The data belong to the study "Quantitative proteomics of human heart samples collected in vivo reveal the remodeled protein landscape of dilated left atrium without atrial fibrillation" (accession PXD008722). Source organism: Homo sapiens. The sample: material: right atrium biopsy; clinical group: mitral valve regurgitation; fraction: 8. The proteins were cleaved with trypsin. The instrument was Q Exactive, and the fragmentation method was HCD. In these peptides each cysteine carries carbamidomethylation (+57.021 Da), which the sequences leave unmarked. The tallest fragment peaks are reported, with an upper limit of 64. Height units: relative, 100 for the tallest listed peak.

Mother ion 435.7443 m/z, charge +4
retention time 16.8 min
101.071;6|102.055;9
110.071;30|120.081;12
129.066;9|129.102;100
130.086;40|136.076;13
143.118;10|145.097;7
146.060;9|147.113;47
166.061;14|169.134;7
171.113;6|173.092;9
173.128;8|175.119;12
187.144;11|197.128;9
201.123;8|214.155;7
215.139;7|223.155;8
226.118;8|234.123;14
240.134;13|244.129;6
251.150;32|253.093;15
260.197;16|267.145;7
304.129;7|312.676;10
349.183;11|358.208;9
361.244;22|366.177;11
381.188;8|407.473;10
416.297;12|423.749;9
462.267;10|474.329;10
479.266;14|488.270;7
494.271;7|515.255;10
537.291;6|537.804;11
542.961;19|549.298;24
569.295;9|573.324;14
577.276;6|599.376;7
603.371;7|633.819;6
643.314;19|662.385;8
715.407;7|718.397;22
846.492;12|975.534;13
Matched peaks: 147.113: y1, 260.197: y2, 361.244: y3, 474.329: y4, 603.371: y5, 718.397: y6, 846.492: y7, 423.749: y7^2, 975.534: y8, 488.270: y8^2, 537.804: y9^2, 573.324: y10^2, 542.961: y14^3, 407.473: y14^4, 251.150: b2, 366.177: b3, 494.271: b4, 569.295: b10^2, 633.819: b11^2, 129.102: y1-H2O, 130.086: y1-NH3, 479.266: y8-H2O^2, 223.155: a2, 143.118: internal AV-CO, 145.097: internal TA-CO, 171.113: internal AV, 173.092: internal TA, 187.144: internal IT-CO, 197.128: internal IT-H2O, 215.139: internal IT, 244.129: internal DK, 253.093: internal HD, 381.188: internal HDK, 102.055: immonium E, 110.071: immonium H
Hits:
* LHDKTAVEKDEITLK [secure, 99%]
Molecular formula: C76H130N20O26; Calculated monoisotopic mass: 1738.9465 Da; Explained intensity: 66%; Bond coverage: 14 of 14; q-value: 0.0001; Species: Homo sapiens